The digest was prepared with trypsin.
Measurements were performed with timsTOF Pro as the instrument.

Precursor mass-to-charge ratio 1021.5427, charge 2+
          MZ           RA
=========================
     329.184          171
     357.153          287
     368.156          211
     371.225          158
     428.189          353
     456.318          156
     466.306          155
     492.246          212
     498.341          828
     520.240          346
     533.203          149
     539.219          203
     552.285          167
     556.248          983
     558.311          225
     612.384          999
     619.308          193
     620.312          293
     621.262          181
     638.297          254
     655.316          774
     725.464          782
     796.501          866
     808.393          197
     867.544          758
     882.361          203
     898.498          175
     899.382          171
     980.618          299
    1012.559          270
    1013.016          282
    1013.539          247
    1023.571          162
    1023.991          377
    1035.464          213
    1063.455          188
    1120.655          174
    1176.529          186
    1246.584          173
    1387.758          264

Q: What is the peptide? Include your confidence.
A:
1. NNQAQVDEYLAALNPLLR: 99%

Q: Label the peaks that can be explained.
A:
357.153	b3
428.189	b4
498.341	y4
539.219	b5-NH3
556.248	b5
612.384	y5
638.297	b6-NH3
655.316	b6
725.464	y6
796.501	y7
867.544	y8
882.361	b8-NH3
898.498	y16-H2O++
899.382	b8
980.618	y9
1013.016	p-NH3++
1246.584	b11
1387.758	y12

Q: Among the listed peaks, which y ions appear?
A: y4, y5, y6, y7, y8, y9 and y12.

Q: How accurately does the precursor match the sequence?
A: The error is +5.7 ppm, given a calculated m/z of 1021.5369.

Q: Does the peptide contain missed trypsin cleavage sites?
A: Missed cleavages: none.

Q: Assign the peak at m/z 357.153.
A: What appears at m/z 357.153 is b3, namely the first 3 residues (NNQ), charge 1+.